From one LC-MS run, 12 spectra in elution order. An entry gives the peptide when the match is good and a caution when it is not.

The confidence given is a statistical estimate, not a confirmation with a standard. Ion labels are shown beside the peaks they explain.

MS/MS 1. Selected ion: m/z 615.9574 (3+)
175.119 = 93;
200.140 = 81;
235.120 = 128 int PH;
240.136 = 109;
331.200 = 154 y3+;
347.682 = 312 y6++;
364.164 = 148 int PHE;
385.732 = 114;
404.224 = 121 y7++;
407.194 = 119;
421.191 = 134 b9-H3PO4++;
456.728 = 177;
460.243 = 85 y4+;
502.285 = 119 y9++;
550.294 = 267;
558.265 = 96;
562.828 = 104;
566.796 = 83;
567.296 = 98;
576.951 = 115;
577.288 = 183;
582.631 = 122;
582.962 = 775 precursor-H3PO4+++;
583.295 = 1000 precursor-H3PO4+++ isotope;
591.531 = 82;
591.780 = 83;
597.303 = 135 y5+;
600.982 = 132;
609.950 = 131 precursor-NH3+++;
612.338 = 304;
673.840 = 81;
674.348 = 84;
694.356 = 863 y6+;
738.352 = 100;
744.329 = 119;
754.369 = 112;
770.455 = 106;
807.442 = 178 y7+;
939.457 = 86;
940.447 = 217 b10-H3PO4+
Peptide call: AN(deam)SKS(ph)EGSPVLPHEPSK isolated at M+1
Reliability: fairly confident, 85%
Not ruled out: none
Modifications: deamidation on N2 and phosphorylation on S5 | Elemental formula: C75H122N21O31P | Bond coverage: 6 of 16

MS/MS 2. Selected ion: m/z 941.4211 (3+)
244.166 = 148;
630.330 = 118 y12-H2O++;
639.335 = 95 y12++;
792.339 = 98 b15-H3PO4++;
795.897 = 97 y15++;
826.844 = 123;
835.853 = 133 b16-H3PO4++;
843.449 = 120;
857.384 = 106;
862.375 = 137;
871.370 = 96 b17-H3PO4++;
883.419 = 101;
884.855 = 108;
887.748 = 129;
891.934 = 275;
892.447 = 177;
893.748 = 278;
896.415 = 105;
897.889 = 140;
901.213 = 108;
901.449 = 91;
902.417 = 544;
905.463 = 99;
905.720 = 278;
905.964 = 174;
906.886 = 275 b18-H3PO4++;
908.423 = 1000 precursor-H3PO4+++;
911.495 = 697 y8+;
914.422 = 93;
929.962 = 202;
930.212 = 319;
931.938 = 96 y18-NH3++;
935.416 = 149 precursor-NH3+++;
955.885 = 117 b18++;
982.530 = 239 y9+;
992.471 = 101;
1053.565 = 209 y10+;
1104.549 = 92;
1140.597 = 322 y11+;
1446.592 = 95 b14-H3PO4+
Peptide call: S(ph)RDESASETSTPSEHSAAPSPQVEVR isolated at M+1
Reliability: doubtful, 15%
Not ruled out: SRDESASETST(ph)PSEHSAAPSPQVEVR isolated at M+1 - doubtful, 15%; SRDES(ph)ASETSTPSEHSAAPSPQVEVR isolated at M+1 - doubtful, 10%; SRDESAS(ph)ETSTPSEHSAAPSPQVEVR isolated at M+1 - doubtful, 10%

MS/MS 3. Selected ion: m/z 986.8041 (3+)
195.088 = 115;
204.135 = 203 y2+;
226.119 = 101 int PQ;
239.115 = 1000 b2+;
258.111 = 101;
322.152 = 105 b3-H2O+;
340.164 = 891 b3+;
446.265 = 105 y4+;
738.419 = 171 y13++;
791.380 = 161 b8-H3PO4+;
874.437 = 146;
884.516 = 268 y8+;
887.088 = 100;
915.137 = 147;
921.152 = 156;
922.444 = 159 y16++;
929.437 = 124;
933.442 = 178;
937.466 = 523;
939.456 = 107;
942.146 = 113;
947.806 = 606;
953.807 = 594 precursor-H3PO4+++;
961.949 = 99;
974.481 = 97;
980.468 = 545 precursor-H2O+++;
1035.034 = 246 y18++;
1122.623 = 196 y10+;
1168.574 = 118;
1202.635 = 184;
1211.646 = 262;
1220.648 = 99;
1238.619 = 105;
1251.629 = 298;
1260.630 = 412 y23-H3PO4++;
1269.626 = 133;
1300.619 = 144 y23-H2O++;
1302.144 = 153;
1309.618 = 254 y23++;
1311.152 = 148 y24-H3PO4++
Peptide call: THTPSPTS(ph)PKSNS(ph)PQKHTPVLELEGK isolated at M+1
Reliability: tentative, 45%
Not ruled out: THTPSPTS(ph)PKS(ph)NSPQKHTPVLELEGK isolated at M+1 - doubtful, 15%; THTPS(ph)PTSPKSNS(ph)PQKHTPVLELEGK isolated at M+1 - doubtful, 15%; THTPSPT(ph)SPKSNS(ph)PQKHTPVLELEGK isolated at M+1 - doubtful, 5%

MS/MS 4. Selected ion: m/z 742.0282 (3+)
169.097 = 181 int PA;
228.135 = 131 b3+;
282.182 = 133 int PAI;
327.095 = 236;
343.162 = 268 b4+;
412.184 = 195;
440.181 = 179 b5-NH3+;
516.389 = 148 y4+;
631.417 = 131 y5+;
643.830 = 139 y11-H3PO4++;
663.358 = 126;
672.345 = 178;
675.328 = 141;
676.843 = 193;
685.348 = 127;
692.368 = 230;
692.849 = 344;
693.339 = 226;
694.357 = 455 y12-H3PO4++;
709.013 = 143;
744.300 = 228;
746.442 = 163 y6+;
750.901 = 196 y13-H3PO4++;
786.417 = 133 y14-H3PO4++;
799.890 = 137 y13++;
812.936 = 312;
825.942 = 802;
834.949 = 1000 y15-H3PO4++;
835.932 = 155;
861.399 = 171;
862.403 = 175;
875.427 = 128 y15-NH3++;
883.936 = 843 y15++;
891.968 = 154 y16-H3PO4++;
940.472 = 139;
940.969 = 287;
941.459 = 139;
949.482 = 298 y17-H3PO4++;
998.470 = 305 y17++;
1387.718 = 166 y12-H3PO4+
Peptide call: GGIDNPAITS(ph)DQEVDDKKIK isolated at M+1
Reliability: fairly confident, 85%
Not ruled out: GGIDNPAIT(ph)SDQEVDDKKIK isolated at M+1 - doubtful, 10%
Modifications: phosphorylation on S10 | Elemental formula: C90H152N25O38P | Bond coverage: 7 of 19

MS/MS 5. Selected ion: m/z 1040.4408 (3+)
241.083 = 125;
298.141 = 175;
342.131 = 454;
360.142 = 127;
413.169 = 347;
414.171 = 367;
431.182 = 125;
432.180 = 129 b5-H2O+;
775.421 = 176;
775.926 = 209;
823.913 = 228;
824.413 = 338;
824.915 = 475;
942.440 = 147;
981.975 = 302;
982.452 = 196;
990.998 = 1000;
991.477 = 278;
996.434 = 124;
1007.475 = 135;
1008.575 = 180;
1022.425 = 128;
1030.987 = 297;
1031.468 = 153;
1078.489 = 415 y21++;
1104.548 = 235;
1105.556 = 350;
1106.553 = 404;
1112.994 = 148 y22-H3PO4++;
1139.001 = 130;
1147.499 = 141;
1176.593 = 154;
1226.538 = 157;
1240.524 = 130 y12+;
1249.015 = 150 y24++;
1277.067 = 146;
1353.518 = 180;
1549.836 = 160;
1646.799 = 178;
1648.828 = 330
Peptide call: SSSSTTASSS(ph)PSTVVHSAHSEAADSTEMGDK isolated at M+1
Reliability: doubtful, 30%
Not ruled out: none

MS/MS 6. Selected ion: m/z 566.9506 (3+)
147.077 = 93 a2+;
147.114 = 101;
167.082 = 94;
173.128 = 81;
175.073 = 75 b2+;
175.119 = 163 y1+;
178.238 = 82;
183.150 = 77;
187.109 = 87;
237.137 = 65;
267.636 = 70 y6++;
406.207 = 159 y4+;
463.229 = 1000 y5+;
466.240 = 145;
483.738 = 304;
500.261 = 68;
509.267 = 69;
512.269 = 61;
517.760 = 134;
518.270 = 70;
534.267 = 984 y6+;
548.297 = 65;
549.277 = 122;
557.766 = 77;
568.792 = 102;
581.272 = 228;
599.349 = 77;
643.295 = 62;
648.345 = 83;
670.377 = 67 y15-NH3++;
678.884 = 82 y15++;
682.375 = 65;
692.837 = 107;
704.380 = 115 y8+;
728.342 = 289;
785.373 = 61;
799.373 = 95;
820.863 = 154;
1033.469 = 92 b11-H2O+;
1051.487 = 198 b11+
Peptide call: SSS(ph)PGKLLGSGLAGGSSR isolated at M+1
Reliability: fairly confident, 85%
Not ruled out: none
Modifications: phosphorylation on S3 | Elemental formula: C66H117N22O28P | Bond coverage: 8 of 17

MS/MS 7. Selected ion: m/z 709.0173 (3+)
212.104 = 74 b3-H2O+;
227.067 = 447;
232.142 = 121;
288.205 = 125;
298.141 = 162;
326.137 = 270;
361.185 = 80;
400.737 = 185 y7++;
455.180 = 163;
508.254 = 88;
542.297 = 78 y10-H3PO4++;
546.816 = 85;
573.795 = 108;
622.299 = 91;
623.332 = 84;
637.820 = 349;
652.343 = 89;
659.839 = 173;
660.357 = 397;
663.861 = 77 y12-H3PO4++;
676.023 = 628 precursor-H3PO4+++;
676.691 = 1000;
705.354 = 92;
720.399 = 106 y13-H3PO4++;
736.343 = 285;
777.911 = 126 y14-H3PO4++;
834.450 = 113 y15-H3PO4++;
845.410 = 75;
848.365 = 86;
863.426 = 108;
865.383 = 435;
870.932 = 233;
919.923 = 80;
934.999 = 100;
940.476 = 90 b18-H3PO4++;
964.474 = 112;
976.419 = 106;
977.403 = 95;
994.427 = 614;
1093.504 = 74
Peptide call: ASAELDIKDVS(ph)DERLSPAK isolated at M+1
Reliability: tentative, 55%
Not ruled out: ASAELDIKDVSDERLS(ph)PAK isolated at M+1 - doubtful, 35%

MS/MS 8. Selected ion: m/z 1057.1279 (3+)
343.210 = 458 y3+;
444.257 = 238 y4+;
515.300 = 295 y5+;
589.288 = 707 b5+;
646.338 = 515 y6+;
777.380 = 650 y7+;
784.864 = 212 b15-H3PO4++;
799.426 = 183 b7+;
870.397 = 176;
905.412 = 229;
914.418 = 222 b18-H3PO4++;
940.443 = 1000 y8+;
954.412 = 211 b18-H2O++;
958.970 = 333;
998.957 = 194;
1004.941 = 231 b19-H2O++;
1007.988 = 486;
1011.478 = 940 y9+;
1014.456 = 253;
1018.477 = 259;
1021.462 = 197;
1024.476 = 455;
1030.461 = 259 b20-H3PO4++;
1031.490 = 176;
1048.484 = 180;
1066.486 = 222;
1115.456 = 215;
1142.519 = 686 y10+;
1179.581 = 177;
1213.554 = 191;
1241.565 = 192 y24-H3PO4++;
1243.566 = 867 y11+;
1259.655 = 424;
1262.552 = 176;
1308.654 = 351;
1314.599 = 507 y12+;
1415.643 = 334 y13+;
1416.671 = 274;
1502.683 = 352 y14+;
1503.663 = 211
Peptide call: DKAHHPLSGS(ph)PEENSSTATMAYMMATPAR isolated at M+1
Reliability: leaning, 70%
Not ruled out: DKAHHPLS(ph)GSPEENSSTATMAYMMATPAR isolated at M+1 - doubtful, 15%; DKAHHPLSGSPEENS(ph)STATMAYMMATPAR isolated at M+1 - doubtful, 10%

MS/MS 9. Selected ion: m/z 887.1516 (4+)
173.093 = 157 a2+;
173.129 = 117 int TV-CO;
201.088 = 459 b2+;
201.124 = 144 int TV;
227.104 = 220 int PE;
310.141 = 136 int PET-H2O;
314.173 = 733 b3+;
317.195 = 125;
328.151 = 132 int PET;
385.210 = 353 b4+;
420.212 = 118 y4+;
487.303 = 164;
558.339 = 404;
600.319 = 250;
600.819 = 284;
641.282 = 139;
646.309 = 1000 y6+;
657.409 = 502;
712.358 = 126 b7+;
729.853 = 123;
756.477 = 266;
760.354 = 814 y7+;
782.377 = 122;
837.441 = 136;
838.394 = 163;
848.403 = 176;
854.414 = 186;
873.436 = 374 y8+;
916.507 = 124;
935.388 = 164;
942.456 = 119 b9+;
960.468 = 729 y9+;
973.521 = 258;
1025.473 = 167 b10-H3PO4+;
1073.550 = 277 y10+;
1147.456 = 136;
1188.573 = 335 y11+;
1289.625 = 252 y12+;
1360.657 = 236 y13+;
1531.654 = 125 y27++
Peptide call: AELAPETTET(ph)PVET(ph)PETVQATDLSLNPEEGSK isolated at M+2
Reliability: tentative, 50%
Not ruled out: AELAPETT(ph)ETPVET(ph)PETVQATDLSLNPEEGSK isolated at M+2 - doubtful, 15%; AELAPETTETPVET(ph)PET(ph)VQATDLSLNPEEGSK isolated at M+2 - doubtful, 10%; AELAPETTET(ph)PVETPET(ph)VQATDLSLNPEEGSK isolated at M+2 - doubtful, 10%

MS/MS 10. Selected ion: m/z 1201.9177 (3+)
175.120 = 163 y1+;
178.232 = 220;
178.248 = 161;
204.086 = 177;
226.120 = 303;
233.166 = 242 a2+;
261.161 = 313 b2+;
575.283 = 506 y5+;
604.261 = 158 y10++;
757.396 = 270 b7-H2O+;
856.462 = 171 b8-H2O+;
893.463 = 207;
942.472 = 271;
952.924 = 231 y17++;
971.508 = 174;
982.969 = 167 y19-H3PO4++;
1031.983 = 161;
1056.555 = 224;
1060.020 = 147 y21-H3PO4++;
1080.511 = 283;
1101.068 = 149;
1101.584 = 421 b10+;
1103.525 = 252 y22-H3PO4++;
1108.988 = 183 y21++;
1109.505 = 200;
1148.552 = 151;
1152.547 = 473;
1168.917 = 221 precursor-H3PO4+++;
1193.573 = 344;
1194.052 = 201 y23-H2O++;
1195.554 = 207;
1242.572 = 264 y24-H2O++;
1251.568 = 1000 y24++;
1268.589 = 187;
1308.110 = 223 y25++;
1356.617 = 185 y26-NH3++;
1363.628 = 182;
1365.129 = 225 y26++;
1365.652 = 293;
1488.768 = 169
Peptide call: LFLGDQTVNLPTSGPGTPDSIEGVSQHLS(ph)PESSR isolated at M+1
Reliability: fairly confident, 85%
Not ruled out: none
Modifications: phosphorylation on S29 | Elemental formula: C151H241N42O58P | Bond coverage: 9 of 33

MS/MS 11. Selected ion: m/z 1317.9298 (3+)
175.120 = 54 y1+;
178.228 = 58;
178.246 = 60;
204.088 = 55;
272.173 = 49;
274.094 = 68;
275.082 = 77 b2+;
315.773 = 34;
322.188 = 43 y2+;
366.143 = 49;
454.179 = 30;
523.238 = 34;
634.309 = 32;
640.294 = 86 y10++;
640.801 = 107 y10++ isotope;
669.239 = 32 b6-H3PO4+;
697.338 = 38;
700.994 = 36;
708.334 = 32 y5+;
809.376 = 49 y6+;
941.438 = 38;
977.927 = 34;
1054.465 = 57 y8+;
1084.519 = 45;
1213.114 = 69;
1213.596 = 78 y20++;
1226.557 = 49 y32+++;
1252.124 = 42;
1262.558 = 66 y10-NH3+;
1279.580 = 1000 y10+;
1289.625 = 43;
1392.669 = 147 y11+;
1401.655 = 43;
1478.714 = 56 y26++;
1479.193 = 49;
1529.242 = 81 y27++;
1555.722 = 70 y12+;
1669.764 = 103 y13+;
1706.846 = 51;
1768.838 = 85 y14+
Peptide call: NC(cam)PS(ph)PMQTGAATDDSKTN(deam)LIVNYLPQNMTQEEFR
Reliability: tentative, 45%
Not ruled out: NC(cam)PS(ph)PMQTGAATDDSKTNLIVNYLPQNMTQEEFR isolated at M+1 - doubtful, 35%

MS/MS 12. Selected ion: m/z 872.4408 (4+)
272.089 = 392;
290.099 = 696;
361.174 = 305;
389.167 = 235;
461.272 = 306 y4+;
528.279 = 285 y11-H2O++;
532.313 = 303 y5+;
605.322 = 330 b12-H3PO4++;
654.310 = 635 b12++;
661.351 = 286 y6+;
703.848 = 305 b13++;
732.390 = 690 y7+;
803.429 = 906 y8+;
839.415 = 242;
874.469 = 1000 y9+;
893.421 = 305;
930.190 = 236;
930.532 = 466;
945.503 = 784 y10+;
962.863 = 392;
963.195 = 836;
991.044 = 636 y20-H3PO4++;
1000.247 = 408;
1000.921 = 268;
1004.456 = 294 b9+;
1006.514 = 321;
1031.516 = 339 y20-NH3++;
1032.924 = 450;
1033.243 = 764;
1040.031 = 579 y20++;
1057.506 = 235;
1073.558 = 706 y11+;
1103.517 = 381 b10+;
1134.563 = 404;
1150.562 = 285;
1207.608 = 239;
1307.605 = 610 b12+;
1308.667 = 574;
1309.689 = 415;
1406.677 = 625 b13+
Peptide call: ILSDVTHS(ph)AVFGVPAS(ph)KSTQLLQAAAAEASLNK isolated at M+2
Reliability: doubtful, 20%
Not ruled out: ILSDVTHS(ph)AVFGVPASKS(ph)TQLLQAAAAEASLNK isolated at M+2 - doubtful, 20%; ILSDVTHS(ph)AVFGVPASKST(ph)QLLQAAAAEASLNK isolated at M+2 - doubtful, 10%; ILS(ph)DVTHSAVFGVPASKS(ph)TQLLQAAAAEASLNK isolated at M+2 - doubtful, 10%

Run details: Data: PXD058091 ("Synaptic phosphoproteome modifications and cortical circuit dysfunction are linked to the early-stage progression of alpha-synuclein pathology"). The analysed material came from Mus musculus. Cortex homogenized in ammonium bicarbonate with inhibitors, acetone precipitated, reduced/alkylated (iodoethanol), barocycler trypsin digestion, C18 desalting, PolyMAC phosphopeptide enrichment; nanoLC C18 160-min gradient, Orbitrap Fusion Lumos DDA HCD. Experimental condition: strain: C57; material: sensorimotor cortex homogenate; treatment: alpha-synuclein preformed fibrils; time: 3 months post-injection; extract: phosphopeptide enrichment (PolyMAC). Cleaved with trypsin. Mass spectrometer Orbitrap Fusion Lumos, fragmentation HCD.